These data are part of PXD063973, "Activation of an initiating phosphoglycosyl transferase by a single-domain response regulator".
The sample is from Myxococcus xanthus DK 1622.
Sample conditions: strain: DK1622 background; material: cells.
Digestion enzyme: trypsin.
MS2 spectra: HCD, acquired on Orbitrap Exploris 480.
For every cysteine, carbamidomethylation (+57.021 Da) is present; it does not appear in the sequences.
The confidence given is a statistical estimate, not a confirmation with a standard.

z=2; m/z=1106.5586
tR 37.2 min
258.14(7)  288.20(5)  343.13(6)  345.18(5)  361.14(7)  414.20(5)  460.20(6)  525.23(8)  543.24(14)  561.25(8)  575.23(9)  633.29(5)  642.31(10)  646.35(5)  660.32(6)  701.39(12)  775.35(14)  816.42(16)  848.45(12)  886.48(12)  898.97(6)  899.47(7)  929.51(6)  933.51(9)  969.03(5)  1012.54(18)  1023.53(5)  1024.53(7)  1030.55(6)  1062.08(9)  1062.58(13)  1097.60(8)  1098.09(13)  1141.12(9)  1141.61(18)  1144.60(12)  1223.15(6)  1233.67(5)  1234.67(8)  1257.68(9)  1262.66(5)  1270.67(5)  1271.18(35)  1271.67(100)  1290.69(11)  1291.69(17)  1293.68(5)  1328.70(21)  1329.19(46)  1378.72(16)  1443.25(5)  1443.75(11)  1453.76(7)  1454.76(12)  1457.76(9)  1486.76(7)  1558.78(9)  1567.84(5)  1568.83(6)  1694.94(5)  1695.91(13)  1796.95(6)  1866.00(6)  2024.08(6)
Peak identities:
288.20: y2 +LR
701.39: y6
816.42: y7 +N[Deamidated]
929.51: y8 +L
1030.55: y9 +T
1144.60: y10 +N
1257.68: y11 +L
1457.76: y13 +EA
1796.95: y16 +PLE
898.97: y16++
1012.54: y9-H2O
899.47: y16++ 13C
Rank 1: NVSDPLEEALNTLN[Deamidated]GVEQLR (confidence 98%)
Elemental formula: C93H154N26O36
Calculated monoisotopic mass: 2211.1019 Da
Mass error: +0.3 ppm
Matched intensity: 16%
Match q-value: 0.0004
Protein: RND transporter, hydrophobe/amphiphile efflux-1 (HAE1) family (MXAN_2967, Q1D847)
Taxon: Myxococcus xanthus
Measured neutral mass: 2211.103 Da